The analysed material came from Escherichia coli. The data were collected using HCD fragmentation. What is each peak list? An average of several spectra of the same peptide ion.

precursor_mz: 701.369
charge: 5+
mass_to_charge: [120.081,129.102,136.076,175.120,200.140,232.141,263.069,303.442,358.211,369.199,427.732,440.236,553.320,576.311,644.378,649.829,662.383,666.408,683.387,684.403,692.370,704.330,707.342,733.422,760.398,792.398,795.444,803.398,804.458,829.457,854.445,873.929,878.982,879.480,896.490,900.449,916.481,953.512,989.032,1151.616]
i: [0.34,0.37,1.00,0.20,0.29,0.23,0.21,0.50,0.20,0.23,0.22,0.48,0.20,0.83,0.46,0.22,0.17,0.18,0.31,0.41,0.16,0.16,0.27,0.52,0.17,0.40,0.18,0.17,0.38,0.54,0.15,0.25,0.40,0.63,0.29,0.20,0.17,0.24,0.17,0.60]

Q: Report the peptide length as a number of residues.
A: 32 residues long.

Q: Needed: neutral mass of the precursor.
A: Subtract 1.00728 from the m/z and multiply the result by 5: 3501.809 Da.

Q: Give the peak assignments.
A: 175.120 = y1; 232.141 = y2; 369.199 = y3; 440.236 = y4; 553.320 = y5; 666.408 = y6; 795.444 = y7; 896.490 = y8; 1151.616 = y11; 576.311 = y11^2; 649.829 = y12^2; 707.342 = y13^2; 792.398 = y15^2; 873.929 = y16^2; 900.449 = y24^3; 662.383 = b6; 733.422 = b7; 804.458 = b8; 829.457 = b15^2; 878.982 = b16^2; 989.032 = b18^2; 879.480 = y8-NH3; 760.398 = y15-CH4SO^2; 644.378 = b6-H2O; 358.211 = b7-H2O^2; 263.069 = int DM[+15.9949]; 120.081 = imm. F; 136.076 = imm. Y

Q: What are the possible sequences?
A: KVYLASAAPEIRFPNVYGIDM[+15.9949]PSATELIAHGR, probability 99%